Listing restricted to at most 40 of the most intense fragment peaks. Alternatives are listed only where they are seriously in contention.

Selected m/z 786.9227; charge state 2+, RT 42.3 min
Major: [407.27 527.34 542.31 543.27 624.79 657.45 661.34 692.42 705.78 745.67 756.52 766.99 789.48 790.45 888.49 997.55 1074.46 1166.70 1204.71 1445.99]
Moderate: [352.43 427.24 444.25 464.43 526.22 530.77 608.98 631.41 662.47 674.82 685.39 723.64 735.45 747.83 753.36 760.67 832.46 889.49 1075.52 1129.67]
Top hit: KIQEWVPPSTPYK, probability 90%
Chemical formula: C75H113N17O20
Calculated monoisotopic mass: 1571.8348 Da
Precursor mass error: -2.5 ppm
Source protein: NADH dehydrogenase [ubiquinone] 1 alpha subcomplex subunit 12 (NDUFA12, A0A4X1SJF2)
Taxon: Sus scrofa
Observed mass: 1571.831 Da
Fragment matches: 407.27 [y3], 692.42 [y6], 789.48 [y7], 888.49 [y8], 1074.46 [y9], 685.39 [b5], 1166.70 [b10], 657.45 [a5 or y11-H2O++], 790.45 [y7 13C], 889.49 [y8 13C], 1075.52 [y9 13C]

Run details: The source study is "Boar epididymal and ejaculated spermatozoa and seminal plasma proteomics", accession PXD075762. Sample species: Sus scrofa domesticus. The proteins had been digested by trypsin. Spectra from LTQ Orbitrap Velos, fragmentation method CID. Low-resolution MS/MS; allow 0.5 m/z on fragment masses.